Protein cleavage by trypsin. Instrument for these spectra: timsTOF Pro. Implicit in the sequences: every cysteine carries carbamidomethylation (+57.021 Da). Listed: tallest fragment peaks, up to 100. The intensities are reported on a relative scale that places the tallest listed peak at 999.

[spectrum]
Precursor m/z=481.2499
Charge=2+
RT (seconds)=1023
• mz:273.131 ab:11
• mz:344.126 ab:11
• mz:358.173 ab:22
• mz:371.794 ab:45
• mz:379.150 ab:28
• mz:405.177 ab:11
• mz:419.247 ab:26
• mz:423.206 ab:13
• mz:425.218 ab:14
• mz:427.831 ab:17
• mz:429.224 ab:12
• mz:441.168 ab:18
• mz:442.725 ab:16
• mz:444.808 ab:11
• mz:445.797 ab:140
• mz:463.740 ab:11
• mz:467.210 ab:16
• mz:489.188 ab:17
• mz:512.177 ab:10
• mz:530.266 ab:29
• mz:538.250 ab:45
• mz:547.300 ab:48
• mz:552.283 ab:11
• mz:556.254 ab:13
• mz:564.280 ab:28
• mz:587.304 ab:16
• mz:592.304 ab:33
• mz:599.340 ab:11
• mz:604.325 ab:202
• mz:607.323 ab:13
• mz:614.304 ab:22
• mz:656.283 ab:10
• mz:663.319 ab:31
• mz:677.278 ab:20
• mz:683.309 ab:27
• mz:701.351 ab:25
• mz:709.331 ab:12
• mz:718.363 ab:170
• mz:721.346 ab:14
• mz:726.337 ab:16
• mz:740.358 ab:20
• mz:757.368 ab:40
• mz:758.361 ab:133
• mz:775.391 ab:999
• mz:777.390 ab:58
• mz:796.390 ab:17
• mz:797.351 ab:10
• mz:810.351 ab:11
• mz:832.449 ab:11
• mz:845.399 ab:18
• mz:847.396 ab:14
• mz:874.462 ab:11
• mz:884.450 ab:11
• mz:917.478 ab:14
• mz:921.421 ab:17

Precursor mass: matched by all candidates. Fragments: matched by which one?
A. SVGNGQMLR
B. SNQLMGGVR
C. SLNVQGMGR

Answer: A
For the b and y ions, the match counts are 7 for A, 1 for B and 1 for C.

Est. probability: 0.99
Identified fragments:
ion	m/z
y3	419.247
y4	547.300
y5	604.325
y6	718.363
y7	775.391
y8	874.462
b4	358.173
y4-NH3	530.266
y5-NH3	587.304
y6-NH3	701.351
y7-NH3	758.361
y8-NH3 2+	429.224
b7-H2O	656.283